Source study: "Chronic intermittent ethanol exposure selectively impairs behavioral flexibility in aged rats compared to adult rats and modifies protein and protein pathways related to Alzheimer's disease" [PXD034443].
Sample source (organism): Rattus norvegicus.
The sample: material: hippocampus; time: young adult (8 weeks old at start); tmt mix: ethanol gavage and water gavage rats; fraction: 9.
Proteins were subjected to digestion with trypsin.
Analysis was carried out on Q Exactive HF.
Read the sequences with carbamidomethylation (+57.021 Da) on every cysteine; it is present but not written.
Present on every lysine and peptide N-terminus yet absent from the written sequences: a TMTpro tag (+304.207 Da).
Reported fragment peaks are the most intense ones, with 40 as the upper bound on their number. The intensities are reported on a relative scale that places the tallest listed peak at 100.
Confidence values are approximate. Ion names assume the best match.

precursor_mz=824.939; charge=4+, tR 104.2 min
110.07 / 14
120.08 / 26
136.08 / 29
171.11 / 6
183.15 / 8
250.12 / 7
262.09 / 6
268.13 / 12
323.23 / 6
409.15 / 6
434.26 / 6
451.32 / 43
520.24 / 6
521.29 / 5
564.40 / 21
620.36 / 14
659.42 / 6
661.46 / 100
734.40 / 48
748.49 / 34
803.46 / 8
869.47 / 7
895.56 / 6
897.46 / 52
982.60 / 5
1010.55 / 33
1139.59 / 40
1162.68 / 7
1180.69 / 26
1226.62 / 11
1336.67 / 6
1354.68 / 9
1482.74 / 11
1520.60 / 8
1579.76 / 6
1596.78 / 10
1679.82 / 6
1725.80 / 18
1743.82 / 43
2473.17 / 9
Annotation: 120.08 = imm. F, 136.08 = imm. Y, 262.09 = internal-NM(ox), 409.15 = internal-NM(ox)F, 434.26 = b1, 451.32 = y1, 520.24 = internal-NYLE, 521.29 = b2, 564.40 = y2, 620.36 = b3, 661.46 = y3, 734.40 = b4, 748.49 = y4, 869.47 = a5, 895.56 = y5, 897.46 = b5, 982.60 = y6, 1010.55 = b6, 1139.59 = b7, 1162.68 = y8-H2O, 1180.69 = y8, 1226.62 = b8, 1336.67 = b9-H2O, 1354.68 = b9, 1482.74 = b10, 1579.76 = b11-NH3, 1596.78 = b11, 1679.82 = b12-CH4SO, 1725.80 = b12-H2O, 1743.82 = b12
Interpretation: ESVNYLESQQNM(ox)FLIPTSFSPLK, confident
Calculated mass: 3295.7296 Da | Share of listed intensity explained: 88% | Bonds covered: 19 of 22 | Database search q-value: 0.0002 | Order not fixed by the main ion series: F13-I15, P16-T17